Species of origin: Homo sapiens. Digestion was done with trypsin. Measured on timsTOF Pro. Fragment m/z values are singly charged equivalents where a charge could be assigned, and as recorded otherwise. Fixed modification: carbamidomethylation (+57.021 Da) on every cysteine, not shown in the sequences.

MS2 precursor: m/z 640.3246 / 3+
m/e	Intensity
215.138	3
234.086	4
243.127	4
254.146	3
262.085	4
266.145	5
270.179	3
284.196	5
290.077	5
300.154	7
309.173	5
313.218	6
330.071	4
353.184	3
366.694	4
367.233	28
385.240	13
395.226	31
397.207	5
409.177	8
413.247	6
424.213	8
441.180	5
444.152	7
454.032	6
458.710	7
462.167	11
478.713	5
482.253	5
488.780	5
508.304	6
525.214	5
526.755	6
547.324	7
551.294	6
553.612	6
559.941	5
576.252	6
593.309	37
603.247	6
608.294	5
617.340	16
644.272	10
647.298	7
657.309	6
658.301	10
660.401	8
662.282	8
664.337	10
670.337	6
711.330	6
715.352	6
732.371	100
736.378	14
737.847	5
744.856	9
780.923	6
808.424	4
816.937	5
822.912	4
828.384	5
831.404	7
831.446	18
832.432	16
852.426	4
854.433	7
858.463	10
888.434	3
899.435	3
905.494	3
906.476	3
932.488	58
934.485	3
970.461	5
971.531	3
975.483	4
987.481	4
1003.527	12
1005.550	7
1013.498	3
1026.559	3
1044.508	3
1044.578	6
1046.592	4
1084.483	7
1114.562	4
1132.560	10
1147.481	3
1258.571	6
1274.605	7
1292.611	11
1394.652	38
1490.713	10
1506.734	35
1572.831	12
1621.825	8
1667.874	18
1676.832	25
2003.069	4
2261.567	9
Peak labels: a2 = 215.138; internal-IGL = 284.196; b3 = 300.154; y5²⁺ = 309.173; y6²⁺ = 366.694; b4-H2O = 395.226; b4 = 413.247; internal-TCEA = 462.167; b5-H2O = 508.304; y5 = 617.340; y6-NH3 = 715.352; y6 = 732.371; y13-H2O²⁺ = 744.856; y7 = 831.446; y8 = 932.488; b9 = 987.481; y9 = 1003.527; y10-H2O = 1114.562; y10 = 1132.560; y11-H2O = 1274.605; y11 = 1292.611; y13 = 1506.734; y15 = 1676.832
Suggested sequence: EIGLLTCEATVN[Deamidated]GHLYK
How sure: 99%
Elemental formula: C84H135N21O28S
Mass error: +0.7 ppm
Bond coverage: 10 of 16
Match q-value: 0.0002
Observed mass: 1917.952 Da
Residues the ladder does not order: E1-I2, L5-T6, G13-K17